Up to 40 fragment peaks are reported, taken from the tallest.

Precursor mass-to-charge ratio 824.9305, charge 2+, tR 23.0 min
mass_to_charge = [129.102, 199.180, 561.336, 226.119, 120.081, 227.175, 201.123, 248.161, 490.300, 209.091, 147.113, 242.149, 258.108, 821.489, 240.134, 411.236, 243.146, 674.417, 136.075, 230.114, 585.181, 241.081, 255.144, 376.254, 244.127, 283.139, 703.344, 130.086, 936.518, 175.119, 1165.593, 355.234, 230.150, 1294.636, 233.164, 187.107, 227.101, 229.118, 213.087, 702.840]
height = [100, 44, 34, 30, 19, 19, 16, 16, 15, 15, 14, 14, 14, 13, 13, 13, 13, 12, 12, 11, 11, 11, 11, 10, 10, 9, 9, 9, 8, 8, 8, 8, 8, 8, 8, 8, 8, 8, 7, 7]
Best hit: ILQENDDFIANKTK
Conf.: 0.99
Runners-up: none found
Mods: none
Share of listed intensity explained: 68%
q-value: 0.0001
Identified fragments: {"120.08": "Imm-F", "129.10": "y1-H2O", "130.09": "y1-NH3", "147.11": "y1", "199.18": "a2", "227.18": "b2", "230.11": "int. QE-CO", "230.15": "y2-H2O", "242.15": "int. LQ", "243.15": "int. NK", "248.16": "y2", "258.11": "int. QE", "355.23": "b3", "376.25": "y3", "490.30": "y4", "561.34": "y5", "674.42": "y6", "702.84": "y12-H2O++", "703.34": "y12-H2O++ isotope", "821.49": "y7", "936.52": "y8", "1165.59": "y10", "1294.64": "y11"}

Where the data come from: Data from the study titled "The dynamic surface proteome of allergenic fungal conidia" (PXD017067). Experimental condition: organism: Alternaria alternata; material: resting conidia. Peptides were produced with trypsin as the protease. Measured on Q Exactive.